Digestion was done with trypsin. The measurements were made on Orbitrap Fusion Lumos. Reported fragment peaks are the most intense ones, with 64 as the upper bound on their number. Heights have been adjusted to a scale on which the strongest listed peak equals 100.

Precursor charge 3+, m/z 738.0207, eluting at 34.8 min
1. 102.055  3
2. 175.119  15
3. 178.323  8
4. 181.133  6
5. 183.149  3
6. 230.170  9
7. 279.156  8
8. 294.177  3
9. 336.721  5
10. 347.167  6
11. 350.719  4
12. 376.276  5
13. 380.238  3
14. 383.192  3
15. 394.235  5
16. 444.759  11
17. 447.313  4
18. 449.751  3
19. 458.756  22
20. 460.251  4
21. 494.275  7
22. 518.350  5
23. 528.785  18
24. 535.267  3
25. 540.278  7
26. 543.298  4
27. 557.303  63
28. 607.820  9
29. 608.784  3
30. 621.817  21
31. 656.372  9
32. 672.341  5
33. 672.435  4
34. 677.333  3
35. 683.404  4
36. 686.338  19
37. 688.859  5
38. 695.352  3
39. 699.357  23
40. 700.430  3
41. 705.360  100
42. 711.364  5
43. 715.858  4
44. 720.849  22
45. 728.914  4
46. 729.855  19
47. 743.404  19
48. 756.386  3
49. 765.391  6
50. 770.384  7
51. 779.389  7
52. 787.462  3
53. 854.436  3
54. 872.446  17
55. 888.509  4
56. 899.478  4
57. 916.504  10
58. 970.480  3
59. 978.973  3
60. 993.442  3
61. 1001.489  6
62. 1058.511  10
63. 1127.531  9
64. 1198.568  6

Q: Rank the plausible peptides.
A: (+229.16)-RGGSISEAS(+79.97)GEESVPLGDR (prob. 99%)

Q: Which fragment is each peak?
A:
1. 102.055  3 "immonium E"
2. 175.119  15 "y1"
3. 178.323  8 "unassigned"
4. 181.133  6 "unassigned"
5. 183.149  3 "unassigned"
6. 230.170  9 "whole tag"
7. 279.156  8 "y5++"
8. 294.177  3 "b4++"
9. 336.721  5 "unassigned"
10. 347.167  6 "y3"
11. 350.719  4 "b5++"
12. 376.276  5 "unassigned"
13. 380.238  3 "unassigned"
14. 383.192  3 "PLGD internal"
15. 394.235  5 "b6++"
16. 444.759  11 "unassigned"
17. 447.313  4 "unassigned"
18. 449.751  3 "b7-H2O++"
19. 458.756  22 "b7++"
20. 460.251  4 "y4"
21. 494.275  7 "b8++"
22. 518.350  5 "unassigned"
23. 528.785  18 "b9-H3PO4++"
24. 535.267  3 "unassigned"
25. 540.278  7 "y5-NH3"
26. 543.298  4 "unassigned"
27. 557.303  63 "y5"
28. 607.820  9 "unassigned"
29. 608.784  3 "unassigned"
30. 621.817  21 "b11-H3PO4++"
31. 656.372  9 "y6"
32. 672.341  5 "unassigned"
33. 672.435  4 "a5"
34. 677.333  3 "unassigned"
35. 683.404  4 "b5-NH3"
36. 686.338  19 "b12-H3PO4++"
37. 688.859  5 "unassigned"
38. 695.352  3 "unassigned"
39. 699.357  23 "unassigned"
40. 700.430  3 "b5"
41. 705.360  100 "p-H3PO4+++"
42. 711.364  5 "unassigned"
43. 715.858  4 "unassigned"
44. 720.849  22 "unassigned"
45. 728.914  4 "unassigned"
46. 729.855  19 "b13-H3PO4++"
47. 743.404  19 "y7"
48. 756.386  3 "unassigned"
49. 765.391  6 "unassigned"
50. 770.384  7 "unassigned"
51. 779.389  7 "b14-H3PO4++"
52. 787.462  3 "b6"
53. 854.436  3 "y8-H2O"
54. 872.446  17 "y8"
55. 888.509  4 "a7"
56. 899.478  4 "b7-NH3"
57. 916.504  10 "b7"
58. 970.480  3 "b18-H3PO4++"
59. 978.973  3 "unassigned"
60. 993.442  3 "unassigned"
61. 1001.489  6 "y9"
62. 1058.511  10 "y10"
63. 1127.531  9 "y11-H3PO4"
64. 1198.568  6 "y12-H3PO4"